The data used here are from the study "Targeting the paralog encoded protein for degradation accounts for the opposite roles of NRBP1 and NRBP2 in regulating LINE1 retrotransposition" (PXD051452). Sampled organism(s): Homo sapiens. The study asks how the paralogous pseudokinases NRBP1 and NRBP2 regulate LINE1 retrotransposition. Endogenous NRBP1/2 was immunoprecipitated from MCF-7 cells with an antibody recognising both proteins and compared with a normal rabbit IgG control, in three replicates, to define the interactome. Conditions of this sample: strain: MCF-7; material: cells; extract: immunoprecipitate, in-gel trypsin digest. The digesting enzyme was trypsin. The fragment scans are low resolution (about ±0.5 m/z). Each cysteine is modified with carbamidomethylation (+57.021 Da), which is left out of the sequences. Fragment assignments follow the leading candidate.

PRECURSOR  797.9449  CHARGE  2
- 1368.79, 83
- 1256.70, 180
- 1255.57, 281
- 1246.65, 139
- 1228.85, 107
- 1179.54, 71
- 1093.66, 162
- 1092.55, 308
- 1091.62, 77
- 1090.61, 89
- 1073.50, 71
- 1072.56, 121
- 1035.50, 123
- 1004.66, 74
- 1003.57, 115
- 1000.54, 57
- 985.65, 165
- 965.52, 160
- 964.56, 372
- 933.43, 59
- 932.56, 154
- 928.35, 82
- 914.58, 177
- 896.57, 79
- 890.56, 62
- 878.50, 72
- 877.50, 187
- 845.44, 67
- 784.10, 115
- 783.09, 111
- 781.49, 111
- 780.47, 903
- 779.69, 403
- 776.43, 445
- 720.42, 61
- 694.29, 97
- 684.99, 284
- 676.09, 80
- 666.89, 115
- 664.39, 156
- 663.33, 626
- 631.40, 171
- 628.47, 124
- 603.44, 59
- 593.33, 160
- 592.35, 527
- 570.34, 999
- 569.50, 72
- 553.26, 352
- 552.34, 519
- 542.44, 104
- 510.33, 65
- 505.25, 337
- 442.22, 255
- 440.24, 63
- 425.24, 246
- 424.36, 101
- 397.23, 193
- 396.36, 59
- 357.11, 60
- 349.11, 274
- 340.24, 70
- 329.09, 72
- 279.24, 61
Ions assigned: 349.11: y3; 505.25: y5; 592.35: y6; 663.33: y7; 776.43: y8; 877.50: y9; 964.56: y10; 1035.50: y11; 1368.79: y13; 684.99: y13^2; 631.40: b5; 932.56: b8; 1003.57: b9; 1090.61: b10; 1246.65: b12; 542.44: b4-H2O; 914.58: b8-H2O; 985.65: b9-H2O; 1072.56: b10-H2O; 593.33: y6 M+1; 664.39: y7 M+1; 878.50: y9 M+1; 933.43: b8 M+1; 965.52: y10 M+1; 1004.66: b9 M+1; 1073.50: b10-H2O M+1; 1091.62: b10 M+1
Hits:
1) LIYR(me)ASTLASGVSSR, 90%
Calculated mass: 1593.8839 Da
Precursor error: -5.4 ppm
Backbone bonds with an ion: 9 of 14
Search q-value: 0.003
Measured neutral mass: 1593.875 Da
Stretches of unproven order: Y3-R4, G11-V12, S13-R15